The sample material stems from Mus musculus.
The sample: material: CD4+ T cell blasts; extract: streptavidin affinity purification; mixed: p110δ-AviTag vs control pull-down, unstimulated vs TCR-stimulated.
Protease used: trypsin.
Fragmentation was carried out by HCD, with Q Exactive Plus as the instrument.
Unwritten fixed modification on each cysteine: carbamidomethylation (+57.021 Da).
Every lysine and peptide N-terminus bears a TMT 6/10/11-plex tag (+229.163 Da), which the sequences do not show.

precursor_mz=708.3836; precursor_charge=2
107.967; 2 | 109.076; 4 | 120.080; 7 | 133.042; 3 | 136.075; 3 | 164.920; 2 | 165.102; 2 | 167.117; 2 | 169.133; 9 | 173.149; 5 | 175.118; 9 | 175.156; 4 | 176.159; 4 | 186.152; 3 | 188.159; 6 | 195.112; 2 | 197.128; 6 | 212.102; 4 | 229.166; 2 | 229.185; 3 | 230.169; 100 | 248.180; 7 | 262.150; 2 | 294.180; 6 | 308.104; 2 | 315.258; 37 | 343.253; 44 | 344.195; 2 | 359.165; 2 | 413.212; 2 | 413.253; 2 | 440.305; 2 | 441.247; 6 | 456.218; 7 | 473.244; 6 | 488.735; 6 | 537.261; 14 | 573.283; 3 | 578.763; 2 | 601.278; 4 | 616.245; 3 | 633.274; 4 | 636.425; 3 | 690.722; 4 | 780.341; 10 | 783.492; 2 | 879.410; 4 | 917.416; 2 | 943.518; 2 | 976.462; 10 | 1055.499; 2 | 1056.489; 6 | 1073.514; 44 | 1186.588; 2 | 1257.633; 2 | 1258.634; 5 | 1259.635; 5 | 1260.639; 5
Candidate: LPPVFCPNSR [99%]
Calculated monoisotopic mass: 1414.7594 Da; Error: -4.8 ppm; Explained intensity: 82%; Bonds covered: 8 of 9; Protein's organism: Mus musculus; Neutral mass: 1414.753 Da; Residues the ladder does not order: P7-N8
Peak identities: 230.169 is intact tag, 1073.514 is y9, 343.253 is b1, 315.258 is a1, 537.261 is y9^2, 780.341 is y6, 976.462 is y8, 169.133 is internal-PV-28, 175.118 is y1, 120.080 is immonium F, 456.218 is y4-17, 473.244 is y4, 294.180 is internal-PPV, 1056.489 is y9-17, 488.735 is y8^2, 441.247 is internal-PPVF, 197.128 is internal-PV, 879.410 is y7, 212.102 is internal-PN, 633.274 is y5, 601.278 is internal-PPVFC, 636.425 is b4, 133.042 is immonium C(cam), 616.245 is y5-17, 440.305 is b2, 195.112 is internal-PP, 1055.499 is y9-18, 783.492 is b5, 167.117 is internal-PP-28, 359.165 is y3-17, 344.195 is internal-PVF, 262.150 is y2, 308.104 is internal-FC, 943.518 is b6